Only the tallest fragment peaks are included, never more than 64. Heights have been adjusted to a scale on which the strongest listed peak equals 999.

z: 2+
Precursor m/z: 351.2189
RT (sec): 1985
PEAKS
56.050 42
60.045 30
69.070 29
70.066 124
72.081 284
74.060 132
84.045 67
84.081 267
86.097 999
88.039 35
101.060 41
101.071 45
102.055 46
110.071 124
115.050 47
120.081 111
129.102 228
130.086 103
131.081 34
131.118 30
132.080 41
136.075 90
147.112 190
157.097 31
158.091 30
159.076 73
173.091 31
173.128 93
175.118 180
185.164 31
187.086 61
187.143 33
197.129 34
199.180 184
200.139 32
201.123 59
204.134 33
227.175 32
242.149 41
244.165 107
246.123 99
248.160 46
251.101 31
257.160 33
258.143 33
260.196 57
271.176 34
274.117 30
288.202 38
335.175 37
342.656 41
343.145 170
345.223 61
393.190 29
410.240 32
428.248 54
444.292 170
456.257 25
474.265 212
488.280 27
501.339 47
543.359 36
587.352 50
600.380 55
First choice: TGVGVIR [98%]
PTMs: none | Bond coverage: 5 of 6 | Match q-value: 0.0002 | Protein match: Neuropilin and tolloid-like protein 2 (Neto2, Q8BNJ6) | Species: Mus musculus
Labelled peaks:
72.081 imm(V)
74.060 a1
86.097 imm(L/I)
131.081 a2
158.091 y1-NH3
159.076 b2
175.118 y1
258.143 b3
271.176 y2-NH3
288.202 y2
444.292 y4
543.359 y5
600.380 y6

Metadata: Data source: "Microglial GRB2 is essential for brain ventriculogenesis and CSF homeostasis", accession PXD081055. Derived from Mus musculus. Sample details: material: whole brain; genotype: microglia-specific Grb2 knockout (Cx3cr1-Cre Grb2 fl/fl); health: hydrocephalus. The proteins were cleaved with trypsin. Acquired on Q Exactive Plus with HCD.